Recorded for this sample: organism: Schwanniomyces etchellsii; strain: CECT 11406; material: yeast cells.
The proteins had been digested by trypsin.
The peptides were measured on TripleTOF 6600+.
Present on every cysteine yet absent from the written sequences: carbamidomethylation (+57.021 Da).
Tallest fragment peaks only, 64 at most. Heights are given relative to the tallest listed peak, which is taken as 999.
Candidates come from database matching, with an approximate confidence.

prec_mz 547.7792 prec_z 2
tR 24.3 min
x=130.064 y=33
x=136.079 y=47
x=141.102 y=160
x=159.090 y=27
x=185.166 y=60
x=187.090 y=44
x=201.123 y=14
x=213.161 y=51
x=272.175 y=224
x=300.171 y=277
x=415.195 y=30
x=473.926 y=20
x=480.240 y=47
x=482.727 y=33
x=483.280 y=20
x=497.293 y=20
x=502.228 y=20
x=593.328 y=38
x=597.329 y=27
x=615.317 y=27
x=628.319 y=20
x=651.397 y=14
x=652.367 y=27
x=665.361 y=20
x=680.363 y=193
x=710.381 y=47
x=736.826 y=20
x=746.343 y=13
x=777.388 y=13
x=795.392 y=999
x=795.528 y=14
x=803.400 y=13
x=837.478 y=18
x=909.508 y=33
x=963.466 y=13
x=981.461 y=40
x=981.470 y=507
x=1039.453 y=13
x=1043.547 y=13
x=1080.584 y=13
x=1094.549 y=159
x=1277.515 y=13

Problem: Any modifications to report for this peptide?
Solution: The answer is no.

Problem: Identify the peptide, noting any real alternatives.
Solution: IWDSLGFEK (0.99)

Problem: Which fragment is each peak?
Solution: 159.09 is imm(W); 201.12 is int SL; 272.18 is a2; 300.17 is b2; 415.20 is b3; 480.24 is y4; 482.73 is y8-NH3++; 502.23 is b4; 593.33 is y5; 615.32 is b5; 680.36 is y6; 777.39 is y7-H2O; 795.39 is y7; 963.47 is y8-H2O; 981.47 is y8; 1094.55 is prec

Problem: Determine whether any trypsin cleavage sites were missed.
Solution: No missed sites.